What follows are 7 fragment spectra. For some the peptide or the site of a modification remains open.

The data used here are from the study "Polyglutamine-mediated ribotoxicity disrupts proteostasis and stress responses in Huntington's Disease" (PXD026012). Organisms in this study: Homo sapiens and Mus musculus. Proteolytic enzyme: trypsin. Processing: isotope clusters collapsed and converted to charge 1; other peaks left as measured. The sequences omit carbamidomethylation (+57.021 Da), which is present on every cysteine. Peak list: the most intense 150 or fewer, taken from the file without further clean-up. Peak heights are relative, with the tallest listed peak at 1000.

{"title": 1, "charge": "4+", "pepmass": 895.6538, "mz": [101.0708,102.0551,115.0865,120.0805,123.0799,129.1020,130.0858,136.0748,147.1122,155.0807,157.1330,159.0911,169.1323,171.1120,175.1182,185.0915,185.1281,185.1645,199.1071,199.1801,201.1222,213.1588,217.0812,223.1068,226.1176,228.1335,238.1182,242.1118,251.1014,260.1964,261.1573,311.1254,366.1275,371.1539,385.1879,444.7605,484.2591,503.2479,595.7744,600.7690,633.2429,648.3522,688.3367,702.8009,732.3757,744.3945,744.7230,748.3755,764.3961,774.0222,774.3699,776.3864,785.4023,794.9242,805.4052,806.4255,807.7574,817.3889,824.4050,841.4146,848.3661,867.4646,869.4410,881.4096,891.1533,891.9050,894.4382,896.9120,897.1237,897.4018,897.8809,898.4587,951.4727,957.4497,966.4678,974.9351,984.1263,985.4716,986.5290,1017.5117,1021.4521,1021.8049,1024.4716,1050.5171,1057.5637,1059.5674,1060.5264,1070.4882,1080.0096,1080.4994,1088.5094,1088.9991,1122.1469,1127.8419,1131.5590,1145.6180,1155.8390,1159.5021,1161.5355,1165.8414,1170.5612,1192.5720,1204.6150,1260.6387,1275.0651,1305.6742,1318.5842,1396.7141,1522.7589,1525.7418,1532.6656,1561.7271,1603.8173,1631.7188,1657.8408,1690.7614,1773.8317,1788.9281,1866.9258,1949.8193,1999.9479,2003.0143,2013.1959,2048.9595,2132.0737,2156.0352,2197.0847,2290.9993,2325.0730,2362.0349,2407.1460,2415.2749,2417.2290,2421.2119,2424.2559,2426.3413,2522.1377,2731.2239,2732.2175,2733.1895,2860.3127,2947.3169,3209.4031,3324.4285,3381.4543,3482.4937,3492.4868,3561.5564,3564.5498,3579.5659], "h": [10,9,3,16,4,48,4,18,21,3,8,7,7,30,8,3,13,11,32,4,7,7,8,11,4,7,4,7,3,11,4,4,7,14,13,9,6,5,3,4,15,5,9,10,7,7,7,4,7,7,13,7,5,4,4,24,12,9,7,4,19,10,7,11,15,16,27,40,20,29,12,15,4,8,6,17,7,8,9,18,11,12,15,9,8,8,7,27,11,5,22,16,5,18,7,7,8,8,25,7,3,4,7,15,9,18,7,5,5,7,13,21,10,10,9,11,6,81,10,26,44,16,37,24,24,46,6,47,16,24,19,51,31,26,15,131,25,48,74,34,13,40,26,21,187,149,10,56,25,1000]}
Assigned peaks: none
Peptide: no reliable match

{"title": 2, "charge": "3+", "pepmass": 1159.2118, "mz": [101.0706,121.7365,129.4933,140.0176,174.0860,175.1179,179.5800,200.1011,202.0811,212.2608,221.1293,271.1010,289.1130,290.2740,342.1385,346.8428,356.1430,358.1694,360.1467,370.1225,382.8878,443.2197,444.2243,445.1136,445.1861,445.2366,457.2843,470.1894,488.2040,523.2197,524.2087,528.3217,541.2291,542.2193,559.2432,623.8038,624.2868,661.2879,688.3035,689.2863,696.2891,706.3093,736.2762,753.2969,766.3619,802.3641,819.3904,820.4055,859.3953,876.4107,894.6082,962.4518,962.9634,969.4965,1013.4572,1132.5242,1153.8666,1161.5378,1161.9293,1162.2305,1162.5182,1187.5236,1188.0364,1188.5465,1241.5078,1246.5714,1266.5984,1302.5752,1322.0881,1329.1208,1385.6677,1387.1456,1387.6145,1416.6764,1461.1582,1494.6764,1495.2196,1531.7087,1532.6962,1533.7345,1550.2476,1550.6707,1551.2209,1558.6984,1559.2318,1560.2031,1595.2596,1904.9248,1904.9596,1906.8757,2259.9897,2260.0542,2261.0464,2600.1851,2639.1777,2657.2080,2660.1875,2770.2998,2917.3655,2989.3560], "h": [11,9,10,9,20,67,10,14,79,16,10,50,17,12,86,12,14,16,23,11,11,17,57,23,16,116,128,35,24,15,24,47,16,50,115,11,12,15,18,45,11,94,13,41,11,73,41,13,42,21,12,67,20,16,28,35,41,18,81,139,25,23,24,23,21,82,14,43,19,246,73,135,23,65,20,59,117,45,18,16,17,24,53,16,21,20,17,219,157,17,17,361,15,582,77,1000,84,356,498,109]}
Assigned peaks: none
Peptide: unknown

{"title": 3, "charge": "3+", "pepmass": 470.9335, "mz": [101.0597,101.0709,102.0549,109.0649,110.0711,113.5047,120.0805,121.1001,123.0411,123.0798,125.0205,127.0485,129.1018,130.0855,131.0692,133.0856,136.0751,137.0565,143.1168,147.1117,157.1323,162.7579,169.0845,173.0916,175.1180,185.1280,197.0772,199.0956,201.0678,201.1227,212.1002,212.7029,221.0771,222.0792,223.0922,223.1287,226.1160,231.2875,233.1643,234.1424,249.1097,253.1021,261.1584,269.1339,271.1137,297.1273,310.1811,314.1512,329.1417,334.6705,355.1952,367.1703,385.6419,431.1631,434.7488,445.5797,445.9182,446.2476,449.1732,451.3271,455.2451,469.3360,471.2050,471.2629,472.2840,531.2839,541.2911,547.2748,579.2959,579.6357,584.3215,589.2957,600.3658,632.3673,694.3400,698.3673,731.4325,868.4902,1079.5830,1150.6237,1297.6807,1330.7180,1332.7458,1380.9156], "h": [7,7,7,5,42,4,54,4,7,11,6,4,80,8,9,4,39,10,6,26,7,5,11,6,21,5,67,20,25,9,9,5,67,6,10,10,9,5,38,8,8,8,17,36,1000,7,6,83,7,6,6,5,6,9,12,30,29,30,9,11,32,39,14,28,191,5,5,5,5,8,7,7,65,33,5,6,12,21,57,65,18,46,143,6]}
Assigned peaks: y10 = 1150.6237; y9 = 1079.5830; immonium F = 120.0805; immonium H = 110.0711; a2 = 233.1643; y5 = 632.3673; y7 = 868.4902; y1 = 175.1180; y11 = 1297.6807; b2 = 261.1584; y6 = 731.4325; y7(2+) = 434.7488; y9-H2O(2+) = 531.2839
Peptide: IFAPNHVVAK(lac)SR - medium

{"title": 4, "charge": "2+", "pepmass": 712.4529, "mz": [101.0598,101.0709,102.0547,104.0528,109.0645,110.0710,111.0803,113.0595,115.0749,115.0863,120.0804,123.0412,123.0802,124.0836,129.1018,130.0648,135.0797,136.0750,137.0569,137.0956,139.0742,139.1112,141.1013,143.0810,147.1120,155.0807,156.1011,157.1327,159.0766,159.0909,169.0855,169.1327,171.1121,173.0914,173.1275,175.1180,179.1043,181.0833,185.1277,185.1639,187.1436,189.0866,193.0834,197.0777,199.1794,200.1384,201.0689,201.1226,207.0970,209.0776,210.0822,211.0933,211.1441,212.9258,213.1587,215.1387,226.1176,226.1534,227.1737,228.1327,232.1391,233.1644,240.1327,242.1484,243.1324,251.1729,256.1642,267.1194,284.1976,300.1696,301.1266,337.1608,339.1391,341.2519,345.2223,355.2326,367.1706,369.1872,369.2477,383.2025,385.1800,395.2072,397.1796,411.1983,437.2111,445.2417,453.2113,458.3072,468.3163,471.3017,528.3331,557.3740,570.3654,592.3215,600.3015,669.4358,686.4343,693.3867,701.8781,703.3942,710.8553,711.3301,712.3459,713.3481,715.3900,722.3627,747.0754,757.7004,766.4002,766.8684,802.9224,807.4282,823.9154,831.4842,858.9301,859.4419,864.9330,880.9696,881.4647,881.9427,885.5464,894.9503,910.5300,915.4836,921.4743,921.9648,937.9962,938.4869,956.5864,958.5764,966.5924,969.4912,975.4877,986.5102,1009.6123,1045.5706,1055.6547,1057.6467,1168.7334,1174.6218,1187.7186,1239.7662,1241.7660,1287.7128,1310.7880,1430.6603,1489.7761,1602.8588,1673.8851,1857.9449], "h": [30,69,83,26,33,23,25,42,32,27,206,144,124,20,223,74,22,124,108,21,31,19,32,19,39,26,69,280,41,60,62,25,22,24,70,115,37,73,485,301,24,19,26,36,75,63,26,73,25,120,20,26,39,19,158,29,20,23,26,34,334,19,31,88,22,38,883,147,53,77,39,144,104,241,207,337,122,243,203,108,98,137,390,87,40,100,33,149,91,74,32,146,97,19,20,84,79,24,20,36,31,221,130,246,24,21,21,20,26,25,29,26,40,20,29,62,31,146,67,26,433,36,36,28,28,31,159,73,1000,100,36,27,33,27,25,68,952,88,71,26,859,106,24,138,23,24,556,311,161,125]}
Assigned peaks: y8 = 956.5864; y9 = 1055.6547; b3 = 256.1642; b2 = 185.1277; y7 = 885.5464; int AAIV = 355.2326; y2 = 232.1391; a2 = 157.1327; a4 = 341.2519; y3 = 345.2223; b4 = 369.2477; y4 = 458.3072; y5 = 557.3740; y1 = 175.1180; y11 = 1239.7662; b5 = 468.3163; y10 = 1168.7334; immonium Q = 101.0709; int AIV = 284.1976; b9 = 966.5924; y9(2+) = 528.3331
Peptide: LAAIVAK(lac)QVLLGR - medium

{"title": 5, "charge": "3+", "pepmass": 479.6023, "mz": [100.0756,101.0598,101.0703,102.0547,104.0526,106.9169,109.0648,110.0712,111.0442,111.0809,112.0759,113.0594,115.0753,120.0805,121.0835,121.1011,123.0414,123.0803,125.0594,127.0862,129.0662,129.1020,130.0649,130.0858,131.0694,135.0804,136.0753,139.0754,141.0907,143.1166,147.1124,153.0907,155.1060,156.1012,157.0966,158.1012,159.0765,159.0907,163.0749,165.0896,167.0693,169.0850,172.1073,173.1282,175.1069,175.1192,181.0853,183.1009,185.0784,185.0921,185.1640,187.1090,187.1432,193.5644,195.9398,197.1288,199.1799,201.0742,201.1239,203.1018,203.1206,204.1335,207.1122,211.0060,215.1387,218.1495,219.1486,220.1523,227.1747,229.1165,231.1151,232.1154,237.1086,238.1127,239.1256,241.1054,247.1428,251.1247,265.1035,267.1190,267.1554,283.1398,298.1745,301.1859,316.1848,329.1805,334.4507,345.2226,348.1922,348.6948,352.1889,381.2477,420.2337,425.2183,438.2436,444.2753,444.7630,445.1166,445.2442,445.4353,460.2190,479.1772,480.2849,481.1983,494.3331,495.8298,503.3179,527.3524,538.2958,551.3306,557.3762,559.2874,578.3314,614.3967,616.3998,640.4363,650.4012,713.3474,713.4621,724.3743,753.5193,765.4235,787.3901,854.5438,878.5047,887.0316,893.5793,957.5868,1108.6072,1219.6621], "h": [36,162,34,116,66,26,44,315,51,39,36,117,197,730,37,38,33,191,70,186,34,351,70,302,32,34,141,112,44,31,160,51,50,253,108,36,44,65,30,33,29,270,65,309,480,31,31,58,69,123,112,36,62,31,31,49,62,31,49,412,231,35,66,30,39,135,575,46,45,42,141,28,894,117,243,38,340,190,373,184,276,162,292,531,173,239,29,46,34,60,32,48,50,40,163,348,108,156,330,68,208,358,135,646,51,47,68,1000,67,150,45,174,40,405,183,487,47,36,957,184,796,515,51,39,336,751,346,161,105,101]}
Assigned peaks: y3 = 301.1859; y7 = 765.4235; y1-H2O = 129.1020; y8 = 878.5047; immonium H = 110.0712; a1 = 173.1282; y1-NH3 = 130.0858; b2 = 329.1805; b3 = 460.2190; b4 = 559.2874; y4 = 438.2436; y1 = 147.1124; y5 = 551.3306; y10 = 1108.6072; y11-NH3 = 1219.6621; immonium M = 104.0526; b6 = 787.3901; y4-H2O = 420.2337; y6 = 650.4012; y2-NH3 = 187.1090; y2 = 204.1335; immonium Q = 101.0703
Peptide: K(lac)QMVIDVLHPGK - medium

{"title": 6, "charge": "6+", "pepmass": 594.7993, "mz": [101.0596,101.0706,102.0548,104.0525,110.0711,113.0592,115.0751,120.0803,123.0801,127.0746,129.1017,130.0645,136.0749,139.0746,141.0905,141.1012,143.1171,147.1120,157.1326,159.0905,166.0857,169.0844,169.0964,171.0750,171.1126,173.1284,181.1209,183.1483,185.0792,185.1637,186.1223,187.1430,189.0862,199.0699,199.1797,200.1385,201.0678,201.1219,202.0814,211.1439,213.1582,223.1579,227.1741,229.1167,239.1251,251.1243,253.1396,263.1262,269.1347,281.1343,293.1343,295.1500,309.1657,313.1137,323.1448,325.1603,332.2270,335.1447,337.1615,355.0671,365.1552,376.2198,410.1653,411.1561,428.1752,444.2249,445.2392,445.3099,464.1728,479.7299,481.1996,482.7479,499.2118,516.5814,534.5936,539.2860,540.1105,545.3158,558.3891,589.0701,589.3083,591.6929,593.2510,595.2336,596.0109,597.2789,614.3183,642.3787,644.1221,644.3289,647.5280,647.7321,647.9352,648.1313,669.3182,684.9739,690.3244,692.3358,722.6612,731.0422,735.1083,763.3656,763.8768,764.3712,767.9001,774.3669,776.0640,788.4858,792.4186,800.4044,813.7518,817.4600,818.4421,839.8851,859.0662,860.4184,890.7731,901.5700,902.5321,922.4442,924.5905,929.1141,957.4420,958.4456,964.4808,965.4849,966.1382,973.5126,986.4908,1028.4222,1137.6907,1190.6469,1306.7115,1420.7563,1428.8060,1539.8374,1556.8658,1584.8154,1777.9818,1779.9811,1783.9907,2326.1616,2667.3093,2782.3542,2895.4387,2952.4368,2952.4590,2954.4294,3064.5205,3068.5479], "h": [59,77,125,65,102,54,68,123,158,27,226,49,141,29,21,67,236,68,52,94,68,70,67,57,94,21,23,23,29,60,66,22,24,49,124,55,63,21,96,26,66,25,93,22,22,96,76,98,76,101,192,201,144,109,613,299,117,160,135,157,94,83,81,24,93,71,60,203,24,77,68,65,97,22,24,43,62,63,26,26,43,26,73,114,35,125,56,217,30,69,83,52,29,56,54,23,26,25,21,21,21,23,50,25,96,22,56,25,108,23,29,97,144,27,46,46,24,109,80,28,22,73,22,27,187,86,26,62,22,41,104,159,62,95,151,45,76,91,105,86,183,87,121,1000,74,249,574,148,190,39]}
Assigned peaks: none
Peptide: unassigned

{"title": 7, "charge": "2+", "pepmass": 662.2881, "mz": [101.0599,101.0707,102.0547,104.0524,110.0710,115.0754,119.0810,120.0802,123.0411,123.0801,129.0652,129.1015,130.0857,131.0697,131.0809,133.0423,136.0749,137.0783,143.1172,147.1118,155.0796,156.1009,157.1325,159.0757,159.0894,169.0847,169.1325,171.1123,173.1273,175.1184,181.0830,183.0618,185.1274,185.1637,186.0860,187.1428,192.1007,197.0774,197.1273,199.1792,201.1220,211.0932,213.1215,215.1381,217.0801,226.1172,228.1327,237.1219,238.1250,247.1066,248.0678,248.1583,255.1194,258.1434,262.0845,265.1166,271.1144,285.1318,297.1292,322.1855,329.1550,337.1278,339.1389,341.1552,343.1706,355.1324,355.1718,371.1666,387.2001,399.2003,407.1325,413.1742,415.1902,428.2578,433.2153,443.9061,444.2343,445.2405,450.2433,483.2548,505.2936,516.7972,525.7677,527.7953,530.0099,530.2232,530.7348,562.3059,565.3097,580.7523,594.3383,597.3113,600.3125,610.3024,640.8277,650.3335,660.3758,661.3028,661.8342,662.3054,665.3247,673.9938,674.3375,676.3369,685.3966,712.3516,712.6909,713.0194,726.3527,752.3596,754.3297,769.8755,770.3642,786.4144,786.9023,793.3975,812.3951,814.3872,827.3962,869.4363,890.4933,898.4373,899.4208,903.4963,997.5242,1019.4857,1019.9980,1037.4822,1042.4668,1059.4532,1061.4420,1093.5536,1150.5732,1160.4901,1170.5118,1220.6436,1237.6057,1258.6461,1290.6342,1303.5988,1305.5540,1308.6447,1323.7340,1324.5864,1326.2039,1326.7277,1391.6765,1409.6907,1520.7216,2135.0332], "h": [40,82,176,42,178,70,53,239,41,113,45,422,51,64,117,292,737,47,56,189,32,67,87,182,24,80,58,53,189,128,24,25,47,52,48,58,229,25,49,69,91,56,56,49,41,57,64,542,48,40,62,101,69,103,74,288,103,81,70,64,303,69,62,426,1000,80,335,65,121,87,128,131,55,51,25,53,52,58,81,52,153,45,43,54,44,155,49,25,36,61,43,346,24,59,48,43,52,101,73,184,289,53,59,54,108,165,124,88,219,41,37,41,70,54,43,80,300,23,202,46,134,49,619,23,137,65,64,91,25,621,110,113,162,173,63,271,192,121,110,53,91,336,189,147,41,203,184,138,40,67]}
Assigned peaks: immonium Y = 136.0749; y8 = 1059.4532; y7 = 899.4208; a2 = 237.1219; y1-H2O = 129.1015; y6 = 812.3951; immonium C(cam) = 133.0423; y5 = 665.3247; b2 = 265.1166; immonium F = 120.0802; y1 = 147.1118; y9 = 1160.4901; y8(2+) = 530.2232; y4 = 505.2936; b3-H2O = 407.1325; y2 = 248.1583; y9(2+) = 580.7523; y1-NH3 = 130.0857; a2 iso1 = 238.1250; immonium Y iso1 = 137.0783; b2-H2O = 247.1066
Peptide: YTCSFCGK(lac)TK - medium